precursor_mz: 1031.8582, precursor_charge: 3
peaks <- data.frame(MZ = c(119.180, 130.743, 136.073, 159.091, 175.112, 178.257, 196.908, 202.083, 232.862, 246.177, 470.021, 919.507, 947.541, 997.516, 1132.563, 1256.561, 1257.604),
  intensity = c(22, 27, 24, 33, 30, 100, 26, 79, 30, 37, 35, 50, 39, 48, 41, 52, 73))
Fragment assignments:
* 246.177 = y2
* 1132.563 = y9
* 997.516 = y17 2+
* 202.083 = b2
* 1256.561 = b11
* 159.091 = Imm-W
Best match: SNMTSTNQHVRPPPILTSPNDFLNWVK
Certainty: possible

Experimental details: Yeast (Saccharomyces cerevisiae) strains expressing HA-tagged Tom40 or a Tom40-18 variant were compared with a pdr5-deletion strain carrying the empty p426-ADH vector, four replicates each. The design likely probes proteins associated with the mitochondrial outer membrane translocase Tom40. Experimental condition: organism: Saccharomyces cerevisiae. Proteolytic enzyme: trypsin. The fragments were produced by HCD.